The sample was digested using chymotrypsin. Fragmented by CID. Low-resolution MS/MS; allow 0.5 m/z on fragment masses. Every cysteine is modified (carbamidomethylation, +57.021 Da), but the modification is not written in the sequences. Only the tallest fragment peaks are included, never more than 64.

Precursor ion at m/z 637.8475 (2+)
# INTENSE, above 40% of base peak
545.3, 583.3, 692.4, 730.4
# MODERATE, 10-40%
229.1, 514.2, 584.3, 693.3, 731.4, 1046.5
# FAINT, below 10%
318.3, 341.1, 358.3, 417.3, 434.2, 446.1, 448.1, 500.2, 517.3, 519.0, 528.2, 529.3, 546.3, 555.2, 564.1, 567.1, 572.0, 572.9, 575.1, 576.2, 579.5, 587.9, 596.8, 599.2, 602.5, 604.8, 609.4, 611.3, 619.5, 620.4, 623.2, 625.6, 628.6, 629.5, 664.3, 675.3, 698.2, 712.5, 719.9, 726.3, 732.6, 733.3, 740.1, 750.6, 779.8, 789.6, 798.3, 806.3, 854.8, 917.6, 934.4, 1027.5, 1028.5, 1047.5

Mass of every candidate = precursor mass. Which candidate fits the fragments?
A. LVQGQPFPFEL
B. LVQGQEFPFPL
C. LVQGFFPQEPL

LVQGFFPQEPL, choice C.

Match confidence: 0.90
Labelled peaks: 730.4 [y6+]; 545.3 [b5+]; 583.3 [y5+]; 692.4 [b6+]; 731.4 [y6+ 13C]; 1046.5 [b9+]; 693.3 [b6+ 13C]; 584.3 [y5+ 13C]; 229.1 [y2+]; 546.3 [b5+ 13C]; 917.6 [b8+]; 628.6 [prec-H2O++]; 1047.5 [b9+ 13C]; 675.3 [b6-NH3+]; 528.2 [b5-NH3+]; 934.4 [y8+]; 358.3 [y3+]; 517.3 [a5+]